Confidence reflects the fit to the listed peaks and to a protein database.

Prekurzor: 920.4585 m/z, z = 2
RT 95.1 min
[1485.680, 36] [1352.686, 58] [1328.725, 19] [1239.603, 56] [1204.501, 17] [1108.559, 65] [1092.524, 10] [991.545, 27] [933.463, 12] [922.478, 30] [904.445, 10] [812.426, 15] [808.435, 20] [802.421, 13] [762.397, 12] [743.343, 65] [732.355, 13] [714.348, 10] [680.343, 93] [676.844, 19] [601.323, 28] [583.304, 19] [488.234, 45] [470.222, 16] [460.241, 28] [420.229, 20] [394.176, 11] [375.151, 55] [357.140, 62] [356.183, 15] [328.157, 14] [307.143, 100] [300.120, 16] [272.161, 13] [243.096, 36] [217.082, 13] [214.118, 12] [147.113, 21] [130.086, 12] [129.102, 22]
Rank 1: DTTGILMWNKPYIC[Carbamidomethyl]K (secure)
Modified residues: carbamidomethylation on C14
Calculated mass: 1838.9059 Da
Explained intensity: 73%
Source protein: GB1/RHD3-type G domain-containing protein (NEMVEDRAFT_v1g99345, A7RZT7)
Residues: 92-106
Organism: Nematostella vectensis
Assigned peaks: {"y2": 307.14, "y5": 680.34, "y8": 1108.56, "b4-H2O": 357.14, "y10": 1352.69, "y9": 1239.60, "b4": 375.15, "b5": 488.23, "y7": 922.48, "b6": 601.32, "a5": 460.24, "y1-H2O": 129.10, "y1": 147.11, "y6": 808.44, "y3": 420.23, "y10++": 676.84, "b6-H2O": 583.30, "b3-H2O": 300.12, "b5-H2O": 470.22, "y13++": 812.43, "int TGI": 272.16, "b7": 732.36, "b2": 217.08, "y1-NH3": 130.09, "b7-H2O": 714.35}

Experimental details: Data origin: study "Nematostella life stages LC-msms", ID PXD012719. Material from Nematostella vectensis was analysed. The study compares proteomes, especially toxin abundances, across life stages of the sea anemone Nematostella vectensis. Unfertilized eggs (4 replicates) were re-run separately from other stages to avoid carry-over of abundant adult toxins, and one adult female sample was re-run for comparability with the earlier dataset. Digestion of the proteins employed trypsin. The instrument was Q Exactive, and the fragmentation method was HCD.